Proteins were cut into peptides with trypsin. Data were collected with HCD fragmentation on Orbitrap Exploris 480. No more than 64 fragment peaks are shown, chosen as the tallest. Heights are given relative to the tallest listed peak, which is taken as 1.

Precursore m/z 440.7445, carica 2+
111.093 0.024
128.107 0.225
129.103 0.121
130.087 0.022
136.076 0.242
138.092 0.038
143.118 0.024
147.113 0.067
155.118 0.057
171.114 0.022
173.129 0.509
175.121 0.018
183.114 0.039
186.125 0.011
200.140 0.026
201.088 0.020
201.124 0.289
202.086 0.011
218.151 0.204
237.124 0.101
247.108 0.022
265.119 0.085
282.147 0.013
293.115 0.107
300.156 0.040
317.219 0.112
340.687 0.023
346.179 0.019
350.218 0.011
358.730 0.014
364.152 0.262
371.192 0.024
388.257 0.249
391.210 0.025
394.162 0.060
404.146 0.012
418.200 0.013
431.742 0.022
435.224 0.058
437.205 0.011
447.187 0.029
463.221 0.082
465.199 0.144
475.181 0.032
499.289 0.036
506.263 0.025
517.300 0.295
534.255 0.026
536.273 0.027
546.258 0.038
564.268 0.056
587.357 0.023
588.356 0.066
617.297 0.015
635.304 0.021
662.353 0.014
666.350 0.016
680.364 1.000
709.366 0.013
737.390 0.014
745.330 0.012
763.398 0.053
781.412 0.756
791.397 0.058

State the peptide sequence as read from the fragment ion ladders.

The precursor m/z of 440.7445 at charge 2+ translates to a neutral mass of 879.474 Da.

y series, read from the C-terminus, starting from water plus a proton (19.018):
y1 147.113: +128.095 = K
y2 218.151: +71.038 = A
y3 317.219: +99.068 = V
y4 388.257: +71.038 = A
y5 517.300: +129.043 = E
y6 680.364: +163.064 = Y
y7 781.412: +101.048 = T
Mass difference, last y ion to MH+: 99.07 = V

For the b series, read from the N-terminus and start from a proton (1.007):
b2 201.124: +200.117 = a gap that could be L/I + S, or T + V
b? 564.268: +363.144 = an unresolved gap
Remaining mass between the last b ion and MH+ - H2O: 298.20 = an unresolved gap

The peptide assignment is VTYEAVAK, for which the calculated mass is 879.470 Da.

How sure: 99%
Peak labels:
147.113: y1
218.151: y2
317.219: y3
388.257: y4
517.300: y5
680.364: y6
340.687: y6++
781.412: y7
391.210: y7++
201.124: b2
564.268: b5
129.103: y1-H2O
130.087: y1-NH3
200.140: y2-H2O
499.289: y5-H2O
662.353: y6-H2O
763.398: y7-H2O
183.114: b2-H2O
346.179: b3-H2O
546.258: b5-H2O
173.129: a2
536.273: a5
431.742: prec-H2O++
143.118: internal AV-CO
171.114: internal AV
201.088: internal EA
237.124: internal TY-CO
247.108: internal TY-H2O
265.119: internal TY
282.147: internal EAV-H2O
293.115: internal YE
300.156: internal EAV
364.152: internal YEA
371.192: internal EAVA
394.162: internal TYE
463.221: internal YEAV
465.199: internal TYEA
136.076: imm Y